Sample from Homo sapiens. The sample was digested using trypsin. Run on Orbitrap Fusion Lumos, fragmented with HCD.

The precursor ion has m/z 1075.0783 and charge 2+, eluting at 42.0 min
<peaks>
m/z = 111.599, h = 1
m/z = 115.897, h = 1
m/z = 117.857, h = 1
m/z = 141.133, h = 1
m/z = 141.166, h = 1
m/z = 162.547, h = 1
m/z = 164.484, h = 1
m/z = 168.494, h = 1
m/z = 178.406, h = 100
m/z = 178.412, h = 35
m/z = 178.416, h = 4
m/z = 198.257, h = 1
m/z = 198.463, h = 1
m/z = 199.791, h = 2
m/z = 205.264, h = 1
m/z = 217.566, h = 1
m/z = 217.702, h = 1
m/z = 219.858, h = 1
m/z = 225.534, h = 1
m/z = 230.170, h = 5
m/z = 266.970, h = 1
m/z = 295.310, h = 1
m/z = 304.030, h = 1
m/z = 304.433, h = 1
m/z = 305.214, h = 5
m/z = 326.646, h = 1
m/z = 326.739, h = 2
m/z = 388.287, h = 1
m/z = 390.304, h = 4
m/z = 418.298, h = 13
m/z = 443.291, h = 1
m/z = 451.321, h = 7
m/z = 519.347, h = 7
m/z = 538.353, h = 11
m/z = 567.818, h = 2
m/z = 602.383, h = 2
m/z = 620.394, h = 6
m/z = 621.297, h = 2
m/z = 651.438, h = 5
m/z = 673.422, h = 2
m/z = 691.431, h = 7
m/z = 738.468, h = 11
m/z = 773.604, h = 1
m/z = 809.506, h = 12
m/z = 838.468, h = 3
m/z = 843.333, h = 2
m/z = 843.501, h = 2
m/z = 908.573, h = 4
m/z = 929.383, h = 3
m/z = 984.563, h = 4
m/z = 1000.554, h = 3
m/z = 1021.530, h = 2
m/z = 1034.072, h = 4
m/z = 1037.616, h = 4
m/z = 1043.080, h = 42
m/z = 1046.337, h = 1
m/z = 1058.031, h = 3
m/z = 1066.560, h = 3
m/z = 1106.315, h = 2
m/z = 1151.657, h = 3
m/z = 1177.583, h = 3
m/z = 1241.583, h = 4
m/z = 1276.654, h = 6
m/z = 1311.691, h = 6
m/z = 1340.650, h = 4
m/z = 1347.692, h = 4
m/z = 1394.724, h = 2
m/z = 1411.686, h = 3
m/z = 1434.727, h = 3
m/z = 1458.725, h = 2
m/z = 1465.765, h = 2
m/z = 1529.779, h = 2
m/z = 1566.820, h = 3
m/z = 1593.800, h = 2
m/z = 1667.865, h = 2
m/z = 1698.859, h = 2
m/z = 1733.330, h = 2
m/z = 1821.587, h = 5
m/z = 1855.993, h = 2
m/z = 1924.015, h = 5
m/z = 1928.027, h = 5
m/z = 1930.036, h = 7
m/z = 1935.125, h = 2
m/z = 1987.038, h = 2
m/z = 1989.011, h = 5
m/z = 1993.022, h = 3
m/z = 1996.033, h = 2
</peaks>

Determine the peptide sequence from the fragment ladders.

The uncharged mass of the precursor at m/z 1075.0783 (2+) is 2148.142 Da.

The y series is read from the C-terminus and starts from water plus a proton (19.018):
y1 451.321: +432.303 = K(+304.21)
y2 538.353: +87.032 = S
y3 651.438: +113.085 = L/I
y4 738.468: +87.030 = S
y5 809.506: +71.038 = A
y6 908.573: +99.067 = V
y7 1037.616: +129.043 = E
y8 1151.657: +114.041 = N
y9 1311.691: +160.034 = C(+57.02)
y10 1458.725: +147.034 = M(+15.99)
Delta mass, final y ion to intact peptide (MH+): 690.42 = unidentified residues

Start at 1.007 (a proton) and follow the b series from the N-terminus:
b1 418.298: +417.291 = L/I with the terminal +304.21
b2 519.347: +101.049 = T
b3 620.394: +101.047 = T
b4 691.431: +71.037 = A
b5 838.468: +147.037 = M(+15.99)
b ion 1241.583: +403.115 = unidentified residues
b ion 1340.650: +99.067 = V
b ion 1411.686: +71.036 = A

The peptide comes out as [TMTpro]-LTTAM[Oxidation]C[Carbamidomethyl]NEVASLSK[TMTpro], calculated mass 2148.142 Da. The mass differences alone cannot distinguish L from I.

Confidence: 0.99
Annotation:
mz,ion
305.214,tag ion
390.304,a1
418.298,b1
451.321,y1
519.347,b2
538.353,y2
567.818,y8-NH3++
602.383,b3-H2O
620.394,b3
651.438,y3
673.422,b4-H2O
691.431,b4
738.468,y4
809.506,y5
838.468,b5
908.573,y6
1037.616,y7
1043.080,p-CH4SO++
1066.560,p-NH3++
1151.657,y8
1177.583,b8-CH4SO
1241.583,b8
1276.654,b9-CH4SO
1311.691,y9
1340.650,b9
1347.692,b10-CH4SO
1394.724,y10-CH4SO
1411.686,b10
1434.727,b11-CH4SO
1458.725,y10
1465.765,y11-CH4SO
1566.820,y12-CH4SO
1593.800,b12-H2O
1667.865,y13-CH4SO